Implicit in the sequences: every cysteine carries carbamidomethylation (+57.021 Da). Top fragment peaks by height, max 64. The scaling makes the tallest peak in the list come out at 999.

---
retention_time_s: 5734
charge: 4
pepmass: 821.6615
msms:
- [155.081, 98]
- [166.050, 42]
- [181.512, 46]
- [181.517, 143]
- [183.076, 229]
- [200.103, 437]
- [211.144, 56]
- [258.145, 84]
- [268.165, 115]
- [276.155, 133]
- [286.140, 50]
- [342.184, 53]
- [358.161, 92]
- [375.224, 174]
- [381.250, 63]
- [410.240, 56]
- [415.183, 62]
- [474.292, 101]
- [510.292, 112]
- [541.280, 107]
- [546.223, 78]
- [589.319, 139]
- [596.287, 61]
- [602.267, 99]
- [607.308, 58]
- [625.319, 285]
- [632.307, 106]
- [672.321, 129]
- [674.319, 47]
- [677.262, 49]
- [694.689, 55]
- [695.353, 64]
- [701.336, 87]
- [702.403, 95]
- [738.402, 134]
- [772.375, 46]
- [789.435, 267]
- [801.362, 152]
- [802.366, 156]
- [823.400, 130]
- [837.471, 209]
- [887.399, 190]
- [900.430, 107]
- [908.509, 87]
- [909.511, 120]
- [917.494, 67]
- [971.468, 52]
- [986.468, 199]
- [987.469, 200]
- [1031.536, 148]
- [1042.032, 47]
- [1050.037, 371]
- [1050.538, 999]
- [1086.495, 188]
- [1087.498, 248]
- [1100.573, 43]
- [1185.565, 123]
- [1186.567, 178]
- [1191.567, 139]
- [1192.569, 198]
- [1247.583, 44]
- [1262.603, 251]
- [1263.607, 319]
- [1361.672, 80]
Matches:
  AQPLMMEVADVPGLLEDLVACNQSLDVVEK | high, 99%
Formula: C141H235N35O48S3 | Calculated monoisotopic mass: 3282.6186 Da | From protein: Dynein axonemal heavy chain 7 (CHLRE_02g141606v5, A0A2K3E486) | Stretches of unproven order: A1-Q2, P3-L4, P12-L18, E29-K30
Fragment ions:
155.081,int PG
183.076,b2-NH3+
200.103,b2+
211.144,int PL
258.145,y2-H2O+
268.165,int PGL
276.155,y2+
286.140,int VAD
342.184,int PLM
358.161,int LED
375.224,y3+
381.250,int PGLL
410.240,b4+
415.183,int EVAD
474.292,y4+
510.292,int PGLLE
541.280,b5+
589.319,y5+
596.287,y10++
602.267,int PLMME
625.319,int PGLLED
672.321,b6+
701.336,int PLMMEV
702.403,y6+
789.435,y7+
801.362,b7+
802.366,b7+ M+1
900.430,b8+
917.494,y8+
971.468,b9+
1031.536,y9+
1050.037,y19++
1086.495,b10+
1087.498,b10+ M+1
1185.565,b11+
1186.567,b11+ M+1
1191.567,y10+
1192.569,y10+ M+1
1262.603,y11+
1263.607,y11+ M+1
1361.672,y12+

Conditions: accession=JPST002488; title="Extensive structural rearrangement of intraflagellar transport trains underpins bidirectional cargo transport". The biological material was derived from Chlamydomonas reinhardtii. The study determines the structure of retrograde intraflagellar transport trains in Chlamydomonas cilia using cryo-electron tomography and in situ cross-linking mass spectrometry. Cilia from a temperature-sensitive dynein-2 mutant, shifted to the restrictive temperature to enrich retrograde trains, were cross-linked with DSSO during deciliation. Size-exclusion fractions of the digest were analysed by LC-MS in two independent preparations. Recorded for this sample: strain: CC-4422 (dhc1b-3, mt+); genotype: dhc1b-3 temperature-sensitive dynein-2 heavy chain mutant; material: cilia; treatment: 34 °C for 10 hours, in situ DSSO cross-linking; medium: Tris-acetate-phosphate (TAP); extract: DSSO cross-linked peptides, size exclusion chromatography fraction; fraction: SEC B2. Protease for the digest: trypsin. Data acquired on Orbitrap Eclipse.